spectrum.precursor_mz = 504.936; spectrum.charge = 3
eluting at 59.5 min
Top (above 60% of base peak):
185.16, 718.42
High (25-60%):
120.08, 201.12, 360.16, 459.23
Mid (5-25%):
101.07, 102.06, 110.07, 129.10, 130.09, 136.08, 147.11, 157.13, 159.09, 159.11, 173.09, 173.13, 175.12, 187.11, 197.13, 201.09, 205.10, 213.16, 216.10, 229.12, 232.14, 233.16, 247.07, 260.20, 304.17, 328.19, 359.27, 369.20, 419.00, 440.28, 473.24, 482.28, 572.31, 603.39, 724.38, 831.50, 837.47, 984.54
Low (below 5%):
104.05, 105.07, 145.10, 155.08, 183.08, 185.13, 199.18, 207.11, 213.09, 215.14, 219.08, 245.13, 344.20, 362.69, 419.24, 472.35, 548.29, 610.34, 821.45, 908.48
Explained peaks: 101.07 (imm Q), 102.06 (a1), 110.07 (imm H), 120.08 (imm F), 173.09 (a2), 175.12 (y1), 183.08 (b2-18), 201.09 (b2), 232.14 (y2), 362.69 (y6^2), 369.20 (y3), 419.24 (y7^2), 482.28 (y4), 548.29 (y9-17^2), 610.34 (y5), 724.38 (y6), 837.47 (y7), 984.54 (y8)
Sequence: EALSQFINQIHGR - 99%
Mods: none | Calculated monoisotopic mass: 1511.7845 Da | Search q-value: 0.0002 | Taxon: Drosophila melanogaster | Precursor neutral mass: 1511.786 Da | Order taken from the database: E1-A2, L3-Q5

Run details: Sampled organism(s): Drosophila melanogaster. Proteins were cut into peptides with trypsin. Fragmentation was carried out by HCD, with Q Exactive as the instrument.